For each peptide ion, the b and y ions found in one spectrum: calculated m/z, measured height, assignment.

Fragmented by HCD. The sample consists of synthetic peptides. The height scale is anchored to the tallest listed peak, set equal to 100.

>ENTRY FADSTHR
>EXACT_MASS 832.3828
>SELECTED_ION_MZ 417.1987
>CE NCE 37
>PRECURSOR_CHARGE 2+
mz,intensity,Ion
175.119,100,y1
219.113,13,b2
250.632,4,y4++
312.178,17,y2
413.226,11,y3
500.258,76,y4
615.284,70,y5
686.322,50,y6

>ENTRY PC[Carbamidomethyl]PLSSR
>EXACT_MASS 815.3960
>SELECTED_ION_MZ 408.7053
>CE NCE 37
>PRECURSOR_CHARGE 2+
mz,intensity,Ion
175.119,26,y1
258.091,19,b2
262.151,4,y2
280.164,8,y5++
349.183,15,y3
360.179,2,y6++
462.267,14,y4
559.320,100,y5
719.350,24,y6

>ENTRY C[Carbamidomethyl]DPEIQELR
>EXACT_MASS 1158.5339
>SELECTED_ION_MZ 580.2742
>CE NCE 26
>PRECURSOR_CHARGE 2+
mz,intensity,Ion
175.119,3,y1
276.065,45,b2
288.203,5,y2
373.118,2,b3
417.246,6,y3
442.745,81,y7++
500.259,2,y8++
502.160,4,b4
545.304,16,y4
615.244,4,b5
658.388,13,y5
787.431,9,y6
884.484,100,y7
985.430,1,b8
999.511,3,y8

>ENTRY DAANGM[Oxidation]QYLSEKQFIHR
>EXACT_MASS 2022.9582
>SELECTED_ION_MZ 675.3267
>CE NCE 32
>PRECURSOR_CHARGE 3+
mz,intensity,Ion
175.119,46,y1
187.071,100,b2
258.108,24,b3
312.178,25,y2
372.151,2,b4
414.746,7,y6++
425.262,16,y3
479.267,3,y7++
522.783,24,y8++
572.330,23,y4
579.325,21,y9++
660.857,28,y10++
700.389,31,y5
724.886,28,y11++
798.404,13,y12++
826.914,50,y13++
828.484,22,y6
883.936,39,y14++
919.454,24,y15++
925.431,4,b16++
957.526,10,y7
1044.558,37,y8
1157.643,19,y9
1320.706,6,y10

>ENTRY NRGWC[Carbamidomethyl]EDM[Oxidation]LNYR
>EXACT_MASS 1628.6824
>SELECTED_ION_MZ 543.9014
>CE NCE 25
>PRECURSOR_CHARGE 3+
mz,intensity,Ion
175.119,33,y1
257.630,8,b4++
271.151,11,b2
283.158,5,y4++
328.173,9,b3
337.645,14,b5++
338.182,29,y2
356.676,12,y5++
402.166,9,b6++
414.189,15,y6++
452.225,100,y3
459.680,24,b7++
514.252,74,b4
533.197,30,b8++
558.726,20,y8++
565.309,100,y4
589.740,3,b9++
651.766,5,y9++
674.283,35,b5
712.345,40,y5
728.293,3,b11++
803.325,29,b6
827.372,40,y6
918.352,30,b7
956.414,22,y7
1065.388,17,b8
1116.445,3,y8

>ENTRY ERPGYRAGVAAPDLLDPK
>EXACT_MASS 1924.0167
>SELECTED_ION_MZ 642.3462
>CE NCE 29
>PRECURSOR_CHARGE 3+
mz,intensity,Ion
147.113,4,y1
244.166,69,y2
286.151,4,b2
359.193,2,y3
380.198,1,b6++
399.224,1,y7++
472.277,1,y4
493.762,1,b9++
529.281,1,b10++
564.799,2,b11++
585.361,2,y5
603.289,1,b5
613.325,1,b12++
670.839,20,b13++
727.381,5,b14++
759.390,1,b6
783.923,5,b15++
797.440,1,y7
820.444,3,y16++
830.427,1,b7
841.436,100,b16++
868.477,1,y8
889.963,1,b17++
939.515,1,y9

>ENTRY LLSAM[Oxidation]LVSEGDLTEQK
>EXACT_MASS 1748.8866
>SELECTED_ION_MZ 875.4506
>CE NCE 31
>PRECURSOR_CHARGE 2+
mz,intensity,Ion
147.113,7,y1
227.175,19,b2
275.171,15,y2
314.207,12,b3
385.245,3,b4
404.214,7,y3
505.262,19,y4
532.280,17,b5
618.346,19,y5
645.364,7,b6
733.373,7,y6
744.432,3,b7
762.367,2,y14++
790.394,30,y7
919.437,20,y8
1006.469,100,y9
1105.537,51,y10
1218.621,24,y11
1365.657,3,y12
1523.726,5,y14

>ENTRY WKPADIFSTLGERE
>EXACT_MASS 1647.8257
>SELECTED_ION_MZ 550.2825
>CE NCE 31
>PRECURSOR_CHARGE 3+
mz,intensity,Ion
148.060,3,y1
299.653,1,b5++
302.158,4,y5++
304.162,7,y2
315.182,8,b2
352.682,1,y6++
356.195,2,b6++
396.198,1,y7++
429.729,3,b7++
433.204,6,y3
483.271,1,b4
490.226,100,y4
526.275,1,y9++
598.298,11,b5
603.310,41,y5
667.833,1,y12++
704.357,27,y6
711.382,21,b6
731.880,1,y13++
791.389,44,y7
858.451,5,b7
938.458,7,y8
945.483,2,b8
1046.531,4,b9
1051.542,1,y9
1166.569,1,y10

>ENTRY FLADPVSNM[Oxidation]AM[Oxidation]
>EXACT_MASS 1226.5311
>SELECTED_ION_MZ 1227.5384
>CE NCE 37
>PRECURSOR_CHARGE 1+
mz,intensity,Ion
166.053,60,y1
237.090,84,y2
261.160,100,b2
332.197,30,b3
384.126,46,y3
447.224,62,b4
498.169,16,y4
544.277,17,b5
585.201,16,y5
643.345,10,b6
730.377,9,b7
781.322,10,y7

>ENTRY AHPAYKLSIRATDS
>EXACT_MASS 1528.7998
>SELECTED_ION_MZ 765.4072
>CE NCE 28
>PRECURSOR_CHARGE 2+
mz,intensity,Ion
209.103,57,b2
377.193,4,b4
540.257,3,b5
577.314,3,y10++
661.359,100,y12++
662.347,2,y6
668.352,2,b6
712.886,8,b13++
729.889,4,y13++
749.379,6,y7
862.463,8,y8
990.558,6,y9
1153.621,6,y10
1224.658,3,y11
1321.711,46,y12